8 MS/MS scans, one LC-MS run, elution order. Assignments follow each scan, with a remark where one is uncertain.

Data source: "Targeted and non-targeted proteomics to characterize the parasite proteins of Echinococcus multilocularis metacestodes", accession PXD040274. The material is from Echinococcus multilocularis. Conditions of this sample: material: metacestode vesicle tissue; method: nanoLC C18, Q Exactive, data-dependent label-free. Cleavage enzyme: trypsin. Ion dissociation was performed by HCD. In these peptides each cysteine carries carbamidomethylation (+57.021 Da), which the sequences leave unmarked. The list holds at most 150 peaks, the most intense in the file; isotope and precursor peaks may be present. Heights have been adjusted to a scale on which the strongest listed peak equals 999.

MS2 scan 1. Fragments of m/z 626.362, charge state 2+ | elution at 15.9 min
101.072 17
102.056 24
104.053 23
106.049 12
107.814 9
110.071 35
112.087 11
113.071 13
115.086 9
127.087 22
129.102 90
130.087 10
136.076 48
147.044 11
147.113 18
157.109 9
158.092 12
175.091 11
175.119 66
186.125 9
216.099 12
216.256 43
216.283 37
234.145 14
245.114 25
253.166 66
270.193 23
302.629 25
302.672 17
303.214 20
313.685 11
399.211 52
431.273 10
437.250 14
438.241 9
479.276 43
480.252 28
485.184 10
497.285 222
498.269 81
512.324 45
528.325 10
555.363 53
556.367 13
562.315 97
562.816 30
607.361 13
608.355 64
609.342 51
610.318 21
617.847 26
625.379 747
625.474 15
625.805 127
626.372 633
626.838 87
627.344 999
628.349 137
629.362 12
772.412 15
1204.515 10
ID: IRIEDPPQRK
Est. probability: 95%
Ions assigned:
147.11 y1
303.21 y2
431.27 y3
528.33 y4
270.19 b2
512.32 b4
129.10 y1-H2O
130.09 y1-NH3
608.36 y5-NH3
253.17 b2-NH3
609.34 b5-H2O
610.32 b5-NH3
617.85 prec-NH3^2+
479.28 PPQR internal
101.07 imm(Q)
102.06 imm(E)
112.09 imm(R-NH3)

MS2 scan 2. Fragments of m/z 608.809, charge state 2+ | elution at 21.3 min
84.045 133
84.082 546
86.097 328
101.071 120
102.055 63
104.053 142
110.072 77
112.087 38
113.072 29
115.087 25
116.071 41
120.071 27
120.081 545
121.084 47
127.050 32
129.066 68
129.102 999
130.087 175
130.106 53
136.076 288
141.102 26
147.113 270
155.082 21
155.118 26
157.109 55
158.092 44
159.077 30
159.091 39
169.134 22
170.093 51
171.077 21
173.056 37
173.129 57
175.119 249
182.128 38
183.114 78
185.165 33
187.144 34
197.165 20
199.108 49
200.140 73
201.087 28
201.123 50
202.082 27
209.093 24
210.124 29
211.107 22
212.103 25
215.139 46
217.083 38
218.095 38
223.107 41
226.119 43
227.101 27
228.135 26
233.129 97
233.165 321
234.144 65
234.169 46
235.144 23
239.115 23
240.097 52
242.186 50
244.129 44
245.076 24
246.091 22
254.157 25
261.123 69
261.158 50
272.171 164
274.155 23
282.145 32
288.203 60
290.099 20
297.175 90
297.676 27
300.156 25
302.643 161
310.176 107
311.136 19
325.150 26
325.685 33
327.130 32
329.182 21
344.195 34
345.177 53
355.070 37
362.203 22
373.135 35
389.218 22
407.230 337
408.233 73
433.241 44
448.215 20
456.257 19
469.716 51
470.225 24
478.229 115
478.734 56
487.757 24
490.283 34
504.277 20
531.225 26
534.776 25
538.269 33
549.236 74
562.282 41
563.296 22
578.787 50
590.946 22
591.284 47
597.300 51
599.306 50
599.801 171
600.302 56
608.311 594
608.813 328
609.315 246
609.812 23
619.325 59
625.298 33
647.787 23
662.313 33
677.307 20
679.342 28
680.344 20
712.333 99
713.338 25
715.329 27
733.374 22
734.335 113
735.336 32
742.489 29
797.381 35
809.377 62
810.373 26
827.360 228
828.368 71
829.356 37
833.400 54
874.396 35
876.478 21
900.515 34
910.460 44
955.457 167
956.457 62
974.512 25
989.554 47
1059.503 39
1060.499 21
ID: no peptide assigned

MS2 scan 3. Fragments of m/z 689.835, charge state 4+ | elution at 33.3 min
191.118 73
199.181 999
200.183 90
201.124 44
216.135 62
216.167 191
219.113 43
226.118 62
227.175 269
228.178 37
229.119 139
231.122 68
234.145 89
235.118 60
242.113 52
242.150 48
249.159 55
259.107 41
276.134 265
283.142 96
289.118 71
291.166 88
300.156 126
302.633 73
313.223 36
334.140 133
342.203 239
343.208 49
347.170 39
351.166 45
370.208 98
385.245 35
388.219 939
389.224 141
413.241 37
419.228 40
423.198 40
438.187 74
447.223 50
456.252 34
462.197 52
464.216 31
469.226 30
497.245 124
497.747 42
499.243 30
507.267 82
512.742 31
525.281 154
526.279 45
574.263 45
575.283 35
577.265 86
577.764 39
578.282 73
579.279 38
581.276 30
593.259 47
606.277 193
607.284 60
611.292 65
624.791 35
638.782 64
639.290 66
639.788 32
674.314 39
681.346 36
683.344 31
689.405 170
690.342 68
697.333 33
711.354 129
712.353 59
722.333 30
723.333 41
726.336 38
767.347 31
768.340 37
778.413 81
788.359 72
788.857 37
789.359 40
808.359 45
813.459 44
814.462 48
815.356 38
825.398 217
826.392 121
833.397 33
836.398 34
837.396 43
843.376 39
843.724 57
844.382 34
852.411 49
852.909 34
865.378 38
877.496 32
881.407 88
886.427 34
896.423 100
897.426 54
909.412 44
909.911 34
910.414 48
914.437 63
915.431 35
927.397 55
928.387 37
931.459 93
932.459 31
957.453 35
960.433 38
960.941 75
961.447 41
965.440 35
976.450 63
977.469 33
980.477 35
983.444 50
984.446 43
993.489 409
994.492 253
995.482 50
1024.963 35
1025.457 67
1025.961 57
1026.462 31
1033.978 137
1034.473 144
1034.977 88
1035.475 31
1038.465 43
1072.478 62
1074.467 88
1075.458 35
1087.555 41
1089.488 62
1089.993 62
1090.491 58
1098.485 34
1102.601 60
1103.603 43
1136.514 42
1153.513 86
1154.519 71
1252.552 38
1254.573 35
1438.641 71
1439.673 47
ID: unassigned

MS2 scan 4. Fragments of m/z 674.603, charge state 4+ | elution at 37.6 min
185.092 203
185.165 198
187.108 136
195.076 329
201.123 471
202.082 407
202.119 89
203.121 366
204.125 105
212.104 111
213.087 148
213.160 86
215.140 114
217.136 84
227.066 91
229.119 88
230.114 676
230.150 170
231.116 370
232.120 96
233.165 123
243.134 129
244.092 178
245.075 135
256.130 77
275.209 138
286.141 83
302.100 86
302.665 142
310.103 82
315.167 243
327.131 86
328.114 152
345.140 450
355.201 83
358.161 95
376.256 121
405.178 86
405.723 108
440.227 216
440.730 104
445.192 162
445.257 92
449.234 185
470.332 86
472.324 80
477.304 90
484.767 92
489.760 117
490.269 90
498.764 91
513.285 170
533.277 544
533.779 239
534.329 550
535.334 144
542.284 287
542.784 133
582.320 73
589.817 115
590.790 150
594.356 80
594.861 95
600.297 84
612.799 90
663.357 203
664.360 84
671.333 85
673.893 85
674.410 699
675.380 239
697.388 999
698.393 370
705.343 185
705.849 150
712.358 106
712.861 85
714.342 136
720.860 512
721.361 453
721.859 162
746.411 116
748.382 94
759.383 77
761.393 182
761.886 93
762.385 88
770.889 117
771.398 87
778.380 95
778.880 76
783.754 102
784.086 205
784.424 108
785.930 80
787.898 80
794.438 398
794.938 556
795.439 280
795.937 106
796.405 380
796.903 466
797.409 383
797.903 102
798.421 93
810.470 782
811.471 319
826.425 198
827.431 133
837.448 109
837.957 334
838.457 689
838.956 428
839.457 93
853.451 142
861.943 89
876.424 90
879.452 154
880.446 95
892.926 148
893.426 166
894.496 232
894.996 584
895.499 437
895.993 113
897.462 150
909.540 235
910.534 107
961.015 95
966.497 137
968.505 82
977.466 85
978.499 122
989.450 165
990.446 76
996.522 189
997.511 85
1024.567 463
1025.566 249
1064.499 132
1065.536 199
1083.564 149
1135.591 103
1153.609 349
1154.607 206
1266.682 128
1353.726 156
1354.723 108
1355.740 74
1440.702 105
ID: unassigned

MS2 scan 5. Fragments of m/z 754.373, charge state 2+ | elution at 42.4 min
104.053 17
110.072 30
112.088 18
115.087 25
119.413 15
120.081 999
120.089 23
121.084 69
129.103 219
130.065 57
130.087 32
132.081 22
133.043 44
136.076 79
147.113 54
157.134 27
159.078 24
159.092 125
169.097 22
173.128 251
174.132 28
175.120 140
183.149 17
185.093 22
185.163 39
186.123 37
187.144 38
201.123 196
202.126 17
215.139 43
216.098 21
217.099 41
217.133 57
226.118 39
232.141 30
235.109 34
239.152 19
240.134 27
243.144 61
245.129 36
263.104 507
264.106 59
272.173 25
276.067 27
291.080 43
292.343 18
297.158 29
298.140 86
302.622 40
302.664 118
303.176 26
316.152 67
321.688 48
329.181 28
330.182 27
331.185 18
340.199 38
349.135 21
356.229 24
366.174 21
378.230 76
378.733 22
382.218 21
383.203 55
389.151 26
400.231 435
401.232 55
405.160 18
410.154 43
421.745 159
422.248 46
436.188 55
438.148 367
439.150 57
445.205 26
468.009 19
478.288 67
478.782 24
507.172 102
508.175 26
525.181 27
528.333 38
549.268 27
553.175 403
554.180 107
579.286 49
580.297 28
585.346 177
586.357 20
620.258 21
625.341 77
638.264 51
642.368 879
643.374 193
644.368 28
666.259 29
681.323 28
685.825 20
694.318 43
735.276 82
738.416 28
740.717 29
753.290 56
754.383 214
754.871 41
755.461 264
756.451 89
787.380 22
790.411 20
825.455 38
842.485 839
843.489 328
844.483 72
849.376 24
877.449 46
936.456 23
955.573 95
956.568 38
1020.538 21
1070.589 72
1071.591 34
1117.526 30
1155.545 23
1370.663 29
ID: unidentified

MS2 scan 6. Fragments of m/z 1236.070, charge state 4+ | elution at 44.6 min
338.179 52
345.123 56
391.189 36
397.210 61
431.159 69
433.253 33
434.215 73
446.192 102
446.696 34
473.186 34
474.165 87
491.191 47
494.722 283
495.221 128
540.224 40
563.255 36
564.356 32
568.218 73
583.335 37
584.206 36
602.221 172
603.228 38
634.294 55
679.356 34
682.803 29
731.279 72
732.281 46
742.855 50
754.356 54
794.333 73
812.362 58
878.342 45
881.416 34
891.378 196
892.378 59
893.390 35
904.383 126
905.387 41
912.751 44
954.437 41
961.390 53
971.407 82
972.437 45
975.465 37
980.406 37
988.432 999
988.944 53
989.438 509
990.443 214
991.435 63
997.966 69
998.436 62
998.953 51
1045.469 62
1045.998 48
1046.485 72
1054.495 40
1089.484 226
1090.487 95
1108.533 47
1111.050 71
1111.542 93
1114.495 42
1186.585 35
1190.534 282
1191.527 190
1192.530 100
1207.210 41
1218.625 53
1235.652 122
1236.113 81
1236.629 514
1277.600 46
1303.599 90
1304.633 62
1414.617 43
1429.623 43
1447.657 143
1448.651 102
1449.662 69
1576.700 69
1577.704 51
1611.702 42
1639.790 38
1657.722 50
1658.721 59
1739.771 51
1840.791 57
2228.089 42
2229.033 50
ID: no peptide assigned

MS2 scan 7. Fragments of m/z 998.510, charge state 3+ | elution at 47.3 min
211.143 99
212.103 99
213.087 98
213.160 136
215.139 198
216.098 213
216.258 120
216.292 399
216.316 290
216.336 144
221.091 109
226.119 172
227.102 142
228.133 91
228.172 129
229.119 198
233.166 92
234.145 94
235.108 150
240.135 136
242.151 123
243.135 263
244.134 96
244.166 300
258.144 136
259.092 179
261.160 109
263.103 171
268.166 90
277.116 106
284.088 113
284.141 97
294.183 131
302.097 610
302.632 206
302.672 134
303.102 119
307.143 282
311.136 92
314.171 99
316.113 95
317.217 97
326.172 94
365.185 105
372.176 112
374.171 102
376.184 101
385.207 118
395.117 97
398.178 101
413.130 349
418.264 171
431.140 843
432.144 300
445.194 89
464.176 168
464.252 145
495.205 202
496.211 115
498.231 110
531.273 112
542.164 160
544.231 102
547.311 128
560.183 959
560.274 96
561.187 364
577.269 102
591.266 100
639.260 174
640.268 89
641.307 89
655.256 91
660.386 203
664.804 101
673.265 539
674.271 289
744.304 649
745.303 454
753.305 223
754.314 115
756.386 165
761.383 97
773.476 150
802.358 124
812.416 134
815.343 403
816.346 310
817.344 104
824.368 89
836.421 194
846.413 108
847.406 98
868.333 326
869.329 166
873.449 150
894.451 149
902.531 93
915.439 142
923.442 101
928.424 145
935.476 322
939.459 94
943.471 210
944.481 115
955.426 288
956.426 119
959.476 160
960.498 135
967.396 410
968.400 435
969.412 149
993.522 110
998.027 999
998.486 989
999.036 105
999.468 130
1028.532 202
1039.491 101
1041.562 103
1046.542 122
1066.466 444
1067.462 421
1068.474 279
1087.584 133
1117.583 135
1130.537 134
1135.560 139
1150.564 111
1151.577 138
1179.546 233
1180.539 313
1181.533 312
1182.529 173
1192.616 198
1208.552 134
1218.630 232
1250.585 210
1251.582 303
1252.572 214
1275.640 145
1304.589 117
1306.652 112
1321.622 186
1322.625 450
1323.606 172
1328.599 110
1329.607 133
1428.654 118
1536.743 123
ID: unknown

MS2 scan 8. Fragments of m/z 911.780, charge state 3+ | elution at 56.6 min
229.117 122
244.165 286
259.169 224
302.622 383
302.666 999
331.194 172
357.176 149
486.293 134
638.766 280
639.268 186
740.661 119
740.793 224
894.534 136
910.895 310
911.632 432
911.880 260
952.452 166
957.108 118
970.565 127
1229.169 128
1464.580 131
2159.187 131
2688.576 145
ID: no peptide assigned